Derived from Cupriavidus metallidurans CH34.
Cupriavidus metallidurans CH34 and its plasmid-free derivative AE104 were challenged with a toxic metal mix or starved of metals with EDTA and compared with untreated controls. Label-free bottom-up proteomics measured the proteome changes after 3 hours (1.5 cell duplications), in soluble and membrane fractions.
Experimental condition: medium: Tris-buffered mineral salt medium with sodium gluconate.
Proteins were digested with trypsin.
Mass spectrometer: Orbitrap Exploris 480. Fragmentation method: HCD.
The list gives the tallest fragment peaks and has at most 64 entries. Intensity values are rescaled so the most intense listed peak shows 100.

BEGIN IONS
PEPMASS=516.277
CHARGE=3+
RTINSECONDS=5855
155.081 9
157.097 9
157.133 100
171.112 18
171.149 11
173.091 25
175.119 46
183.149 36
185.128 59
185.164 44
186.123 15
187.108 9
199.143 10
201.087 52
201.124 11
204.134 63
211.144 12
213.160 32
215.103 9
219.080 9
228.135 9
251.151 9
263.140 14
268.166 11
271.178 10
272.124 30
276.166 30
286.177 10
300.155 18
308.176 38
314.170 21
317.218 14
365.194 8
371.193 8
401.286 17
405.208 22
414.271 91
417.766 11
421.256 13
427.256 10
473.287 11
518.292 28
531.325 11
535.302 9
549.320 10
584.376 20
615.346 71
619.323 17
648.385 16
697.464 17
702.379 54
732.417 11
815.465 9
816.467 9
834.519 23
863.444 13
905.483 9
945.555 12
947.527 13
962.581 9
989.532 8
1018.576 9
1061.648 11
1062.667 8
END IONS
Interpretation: IVVDMSSISPIETR
Match confidence: secure, 99%
Chemical formula: C66H115N17O23S
Theoretical neutral mass: 1545.8072 Da
Intensity explained: 29%
Bond coverage: 10 of 13
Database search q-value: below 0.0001
From protein: Tartronate semialdehyde reductase (garR, Q1LMW1)
Position in protein: 89-102
Taxon: Cupriavidus metallidurans
Observed mass: 1545.809 Da
Order not shown by the fragments: I1-V2, V3-D4
Peak labels: y1+ 175.119 | y2+ 276.166 | y3+ 405.208 | y4+ 518.292 | y5+ 615.346 | y5++ 308.176 | y6+ 702.379 | y7+ 815.465 | y9+ 989.532 | b2+ 213.160 | b4+ 427.256 | a2+ 185.164 | y7+ isotope 816.467
Further peaks fit a co-eluting peptide: LAEAVVQHLGIPLGK, 3+, precursor 515.64. Ions: b2+ 185.128 | y2+ 204.134 | b3+ 314.170 | y3+ 317.218 | y4+ 414.271 | y6+ 584.376 | y7+ 697.464 | y8+ 834.519 | y9+ 962.581 | y10+ 1061.648